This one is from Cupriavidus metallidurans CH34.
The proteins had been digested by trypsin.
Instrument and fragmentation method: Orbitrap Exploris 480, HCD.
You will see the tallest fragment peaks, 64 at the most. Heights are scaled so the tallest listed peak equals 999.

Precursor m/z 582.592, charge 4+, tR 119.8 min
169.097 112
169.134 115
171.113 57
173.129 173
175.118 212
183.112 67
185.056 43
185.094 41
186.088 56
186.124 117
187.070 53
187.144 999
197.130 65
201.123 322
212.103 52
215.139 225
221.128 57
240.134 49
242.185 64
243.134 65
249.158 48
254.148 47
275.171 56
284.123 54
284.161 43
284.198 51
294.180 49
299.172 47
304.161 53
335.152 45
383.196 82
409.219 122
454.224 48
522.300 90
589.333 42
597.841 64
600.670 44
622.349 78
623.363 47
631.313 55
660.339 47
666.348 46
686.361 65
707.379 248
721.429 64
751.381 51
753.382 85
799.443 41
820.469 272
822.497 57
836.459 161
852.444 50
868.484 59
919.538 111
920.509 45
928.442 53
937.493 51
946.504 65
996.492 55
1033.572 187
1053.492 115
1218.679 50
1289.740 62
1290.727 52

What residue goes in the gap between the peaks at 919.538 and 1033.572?
The two peaks differ by 114.034; this matches asparagine (N), residue mass 114.043.

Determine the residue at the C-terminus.
The residue is arginine (R).

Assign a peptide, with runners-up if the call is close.
TLSIIKPDAVAK(+57.02)NVIGQIYAR (prob. 85%)

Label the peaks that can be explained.
internal-AV at 171.113, internal-LS-CO at 173.129, y1 at 175.118, internal-LS-H2O at 183.112, internal-GQ at 186.088, internal-DA at 187.070, a2 at 187.144, b2-H2O at 197.130, internal-LS at 201.123, b2 at 215.139, internal-IK at 242.185, internal-PDA at 284.123, b3-H2O at 284.161, internal-IGQ at 299.172, y3 at 409.219, y4 at 522.300, y16+++ at 600.670, y6 at 707.379, y7 at 820.469, y15++ at 836.459, y8 at 919.538, y9 at 1033.572, y10 at 1218.679, y11 at 1289.740

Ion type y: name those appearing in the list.
y1, y3, y4, y6, y7, y8, y9, y10, y11, y15 and y16.

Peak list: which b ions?
b2.